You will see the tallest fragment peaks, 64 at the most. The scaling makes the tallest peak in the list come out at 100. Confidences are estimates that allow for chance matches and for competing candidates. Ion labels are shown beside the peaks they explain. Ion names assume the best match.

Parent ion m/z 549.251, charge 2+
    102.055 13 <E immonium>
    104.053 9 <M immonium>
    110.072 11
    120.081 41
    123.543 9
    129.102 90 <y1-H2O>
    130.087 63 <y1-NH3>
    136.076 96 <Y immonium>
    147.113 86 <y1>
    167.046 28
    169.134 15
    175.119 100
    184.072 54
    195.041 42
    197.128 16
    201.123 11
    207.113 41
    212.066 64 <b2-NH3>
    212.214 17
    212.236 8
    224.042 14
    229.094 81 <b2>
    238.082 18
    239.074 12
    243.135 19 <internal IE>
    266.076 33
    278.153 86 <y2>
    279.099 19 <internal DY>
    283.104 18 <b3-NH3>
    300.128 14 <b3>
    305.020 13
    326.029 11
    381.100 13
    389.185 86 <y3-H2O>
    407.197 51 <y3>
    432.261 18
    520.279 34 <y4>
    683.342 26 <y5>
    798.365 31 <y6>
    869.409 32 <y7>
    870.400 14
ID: NNADYIEMK [99%]
Modified residues: none | Chemical formula: C46H72N12O17S | Monoisotopic mass: 1096.4859 Da | Explained intensity: 63% | Bond coverage: 7 of 8 | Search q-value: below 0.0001 | From protein: Serine-protein kinase RsbW (rsbW, P17904) | Protein's organism: Bacillus subtilis | Observed mass: 1096.487 Da | Order taken from the database: none

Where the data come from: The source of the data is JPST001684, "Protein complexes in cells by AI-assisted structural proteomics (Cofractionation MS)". The material is from Bacillus subtilis subsp. subtilis str. 168. Digestion enzyme: trypsin. MS instrument: Q Exactive.